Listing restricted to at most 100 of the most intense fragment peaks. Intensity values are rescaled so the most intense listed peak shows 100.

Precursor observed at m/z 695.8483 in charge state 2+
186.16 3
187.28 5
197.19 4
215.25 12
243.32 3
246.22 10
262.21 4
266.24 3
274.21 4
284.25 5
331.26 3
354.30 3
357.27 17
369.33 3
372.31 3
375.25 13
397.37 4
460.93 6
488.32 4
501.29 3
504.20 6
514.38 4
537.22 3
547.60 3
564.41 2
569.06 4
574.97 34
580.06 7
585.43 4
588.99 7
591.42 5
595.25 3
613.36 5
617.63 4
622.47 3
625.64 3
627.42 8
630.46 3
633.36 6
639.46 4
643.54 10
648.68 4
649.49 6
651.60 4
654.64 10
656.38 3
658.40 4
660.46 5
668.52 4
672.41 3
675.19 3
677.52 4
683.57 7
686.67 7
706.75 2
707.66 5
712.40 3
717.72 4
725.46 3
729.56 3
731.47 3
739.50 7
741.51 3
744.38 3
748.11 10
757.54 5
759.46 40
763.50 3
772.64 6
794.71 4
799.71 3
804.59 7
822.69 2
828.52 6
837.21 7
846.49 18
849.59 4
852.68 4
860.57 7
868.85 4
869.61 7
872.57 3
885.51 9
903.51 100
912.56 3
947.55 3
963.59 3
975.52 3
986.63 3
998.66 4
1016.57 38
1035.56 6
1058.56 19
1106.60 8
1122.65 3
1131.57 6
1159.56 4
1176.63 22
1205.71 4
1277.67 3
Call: LTC(cam)IGSPATDEVK [99%]
Mods: carbamidomethylation on C3
Monoisotopic mass: 1389.6810 Da
Share of listed intensity explained: 44%
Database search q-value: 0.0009
Observed mass: 1389.682 Da
Residues whose order the peaks leave open: T9-E11, V12-K13
Ions assigned: 246.22 [y2], 591.42 [y5], 759.46 [y7], 846.49 [y8], 903.51 [y9], 1016.57 [y10], 1176.63 [y11], 1277.67 [y12], 215.25 [b2], 488.32 [b4], 729.56 [b7], 741.51 [y7-H2O], 828.52 [y8-H2O], 885.51 [y9-H2O], 1159.56 [y11-NH3], 197.19 [b2-H2O], 187.28 [a2], 357.27 [b3-H2O or y3-H2O], 375.25 [b3 or y3]

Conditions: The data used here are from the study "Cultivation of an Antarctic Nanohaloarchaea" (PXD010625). Recorded for this sample: run type: fraction series; organism: Candidatus Nanohaloarchaeum antarcticus with Halorubrum lacusprofundi (enrichment co-culture); material: cells (whole cell protein extract); extract: SDS-PAGE gel slice, in-gel trypsin digest; fraction: gel slice 52-95 kDa. The protease used was trypsin. Measured on Orbitrap Fusion Lumos. Expect fragment mass errors of up to 0.5 m/z.